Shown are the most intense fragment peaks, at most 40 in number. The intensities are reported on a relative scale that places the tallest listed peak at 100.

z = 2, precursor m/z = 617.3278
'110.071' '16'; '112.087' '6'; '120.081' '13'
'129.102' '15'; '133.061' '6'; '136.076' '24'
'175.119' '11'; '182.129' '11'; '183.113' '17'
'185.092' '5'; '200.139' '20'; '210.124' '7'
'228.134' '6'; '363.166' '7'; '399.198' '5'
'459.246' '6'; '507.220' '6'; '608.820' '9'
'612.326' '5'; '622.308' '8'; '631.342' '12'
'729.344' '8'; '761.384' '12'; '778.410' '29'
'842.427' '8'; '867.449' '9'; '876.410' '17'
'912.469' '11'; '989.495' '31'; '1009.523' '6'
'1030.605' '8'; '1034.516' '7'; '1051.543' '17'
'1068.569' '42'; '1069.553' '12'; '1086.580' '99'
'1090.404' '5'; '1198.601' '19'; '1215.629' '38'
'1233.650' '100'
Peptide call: QVLDRYHRF
Estimated confidence: 99%
Modified residues: none | Elemental formula: C56H84N18O14 | Monoisotopic mass: 1232.6414 Da | Share of listed intensity explained: 54% | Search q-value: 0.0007 | From protein: Spectrin alpha chain, non-erythrocytic 1 (SPTAN1, Q13813) | Order not shown by the fragments: Q1-V2, L3-D4
Matched peaks: {"1233.650": "p", "1068.569": "b8", "989.495": "y7-NH3", "778.410": "y5", "136.076": "imm Y", "200.139": "a2", "876.410": "y6-NH3", "1051.543": "b8-NH3", "110.071": "imm H", "120.081": "imm F", "761.384": "y5-NH3", "912.469": "b7", "608.820": "p-NH3(2+)", "622.308": "y4", "210.124": "b2-H2O", "228.134": "b2", "112.087": "imm R-NH3", "459.246": "y3"}

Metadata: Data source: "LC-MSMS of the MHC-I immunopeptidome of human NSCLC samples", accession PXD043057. The specimen is from Homo sapiens. Enzyme field: none; sample not digested. Acquisition was done on orbitrap.